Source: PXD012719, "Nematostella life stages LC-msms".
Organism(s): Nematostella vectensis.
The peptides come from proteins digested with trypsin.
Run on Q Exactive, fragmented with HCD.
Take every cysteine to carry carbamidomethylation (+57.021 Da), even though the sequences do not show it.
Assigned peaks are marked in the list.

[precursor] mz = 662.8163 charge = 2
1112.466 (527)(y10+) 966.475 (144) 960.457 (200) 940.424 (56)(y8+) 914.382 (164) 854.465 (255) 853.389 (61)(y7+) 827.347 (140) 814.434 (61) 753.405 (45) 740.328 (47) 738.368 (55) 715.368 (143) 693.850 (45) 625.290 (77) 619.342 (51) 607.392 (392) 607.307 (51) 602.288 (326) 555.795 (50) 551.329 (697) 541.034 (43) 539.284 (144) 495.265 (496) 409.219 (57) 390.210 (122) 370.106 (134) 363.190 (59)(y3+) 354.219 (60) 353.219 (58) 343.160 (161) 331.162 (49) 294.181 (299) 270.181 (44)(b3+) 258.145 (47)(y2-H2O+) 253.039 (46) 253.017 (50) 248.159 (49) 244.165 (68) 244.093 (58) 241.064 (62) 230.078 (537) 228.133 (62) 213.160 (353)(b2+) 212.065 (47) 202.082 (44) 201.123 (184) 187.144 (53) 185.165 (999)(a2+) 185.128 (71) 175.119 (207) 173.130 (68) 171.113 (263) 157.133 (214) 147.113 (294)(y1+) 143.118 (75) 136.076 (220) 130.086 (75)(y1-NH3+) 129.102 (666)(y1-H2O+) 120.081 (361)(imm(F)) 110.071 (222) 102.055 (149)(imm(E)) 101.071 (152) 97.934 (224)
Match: IVGDSFEDVSEK, 99%
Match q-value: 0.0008
Protein match: Flavin-containing monooxygenase (NEMVEDRAFT_v1g235461, A7SGU0)
Protein's organism: Nematostella vectensis
Neutral mass: 1323.618 Da